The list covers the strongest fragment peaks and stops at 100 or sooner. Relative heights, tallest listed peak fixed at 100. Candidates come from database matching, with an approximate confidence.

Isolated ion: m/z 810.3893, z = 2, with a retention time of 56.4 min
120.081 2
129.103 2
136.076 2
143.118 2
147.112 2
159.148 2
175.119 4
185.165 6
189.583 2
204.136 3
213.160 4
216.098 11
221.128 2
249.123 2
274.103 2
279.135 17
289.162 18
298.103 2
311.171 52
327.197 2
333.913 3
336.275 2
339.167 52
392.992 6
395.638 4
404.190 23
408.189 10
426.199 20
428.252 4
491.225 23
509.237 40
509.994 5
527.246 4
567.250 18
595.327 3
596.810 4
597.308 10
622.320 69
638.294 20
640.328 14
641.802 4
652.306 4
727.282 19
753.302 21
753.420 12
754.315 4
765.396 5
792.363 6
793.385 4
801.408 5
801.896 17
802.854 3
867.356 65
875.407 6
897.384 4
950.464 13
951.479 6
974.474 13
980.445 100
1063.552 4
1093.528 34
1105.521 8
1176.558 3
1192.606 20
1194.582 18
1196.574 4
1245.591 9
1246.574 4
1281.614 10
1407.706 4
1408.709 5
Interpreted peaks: 175.119 is y1 +R; 289.162 is y3 +GG; 404.190 is y4 +D; 567.250 is y5 +Y; 638.294 is y6 +A; 753.302 is y7 +D; 867.356 is y8 +N; 980.445 is y9 +L; 1093.528 is y10 +I; 1194.582 is y11 +T; 1281.614 is y12 +S; 339.167 is b4; 426.199 is b5 +S; 527.246 is b6 +T; 640.328 is b7 +I; 753.420 is b8 +L; 1176.558 is y11-H2O; 408.189 is b5-H2O; 509.237 is b6-H2O; 622.320 is b7-H2O; 311.171 is a4; 136.076 is imm Y
Candidate: [Gln->pyro-Glu]-QGGISTILNDAYDGGR
Posterior probability: 99%
Close rivals: none found
Calculated monoisotopic mass: 1618.7587 Da
Precursor mass error: +3.3 ppm
Cleavages seen: 11 of 15
Protein match: Sodium-coupled monocarboxylate transporter 1 (SLC5A8, Q8N695)
Position in protein: 211-226
Order not fixed by the main ion series: Q1-I4

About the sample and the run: Source organism: Homo sapiens. Note that fragmentation was by HCD.